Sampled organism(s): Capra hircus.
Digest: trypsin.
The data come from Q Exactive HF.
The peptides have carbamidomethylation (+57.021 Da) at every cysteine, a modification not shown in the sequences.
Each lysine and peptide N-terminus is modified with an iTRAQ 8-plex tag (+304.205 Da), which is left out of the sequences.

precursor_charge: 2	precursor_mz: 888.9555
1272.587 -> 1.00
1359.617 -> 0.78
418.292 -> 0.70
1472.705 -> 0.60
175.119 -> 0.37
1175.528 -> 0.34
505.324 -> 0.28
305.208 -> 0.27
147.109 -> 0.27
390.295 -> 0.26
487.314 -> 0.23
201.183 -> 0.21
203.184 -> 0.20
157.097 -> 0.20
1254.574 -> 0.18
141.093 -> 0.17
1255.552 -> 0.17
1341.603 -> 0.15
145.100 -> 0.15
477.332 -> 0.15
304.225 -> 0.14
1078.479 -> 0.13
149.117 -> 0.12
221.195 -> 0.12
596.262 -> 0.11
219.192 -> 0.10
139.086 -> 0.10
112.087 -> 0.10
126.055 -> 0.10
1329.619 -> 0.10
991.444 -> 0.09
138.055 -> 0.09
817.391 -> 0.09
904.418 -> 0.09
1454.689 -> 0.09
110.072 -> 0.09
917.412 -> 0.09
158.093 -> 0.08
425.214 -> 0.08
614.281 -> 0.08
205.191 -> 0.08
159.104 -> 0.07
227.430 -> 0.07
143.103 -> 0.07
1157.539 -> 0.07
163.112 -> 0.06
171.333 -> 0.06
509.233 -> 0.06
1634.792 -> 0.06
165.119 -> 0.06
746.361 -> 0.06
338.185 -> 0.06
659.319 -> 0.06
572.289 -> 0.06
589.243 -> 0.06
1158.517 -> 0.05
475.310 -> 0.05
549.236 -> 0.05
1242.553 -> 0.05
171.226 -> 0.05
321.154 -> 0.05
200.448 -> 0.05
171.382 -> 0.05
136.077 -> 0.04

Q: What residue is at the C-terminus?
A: Arginine (R)

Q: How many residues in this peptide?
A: Its length is 14 residues.

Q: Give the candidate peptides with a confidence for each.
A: LSPPSSSASSFSYR
Est. probability: 99%
Other contenders: none

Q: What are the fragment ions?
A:
1272.587	y12
1359.617	y13
418.292	b1
175.119	y1
1175.528	y11
505.324	b2
390.295	a1
487.314	b2-H2O
1254.574	y12-H2O
1255.552	y12-NH3
1341.603	y13-H2O
477.332	a2
1078.479	y10
112.087	imm(R-NH3)
991.444	y9
817.391	y7
904.418	y8
158.093	y1-NH3
425.214	y3
1157.539	y11-H2O
746.361	y6
338.185	y2
659.319	y5
572.289	y4
1158.517	y11-NH3
321.154	y2-NH3
136.077	imm(Y)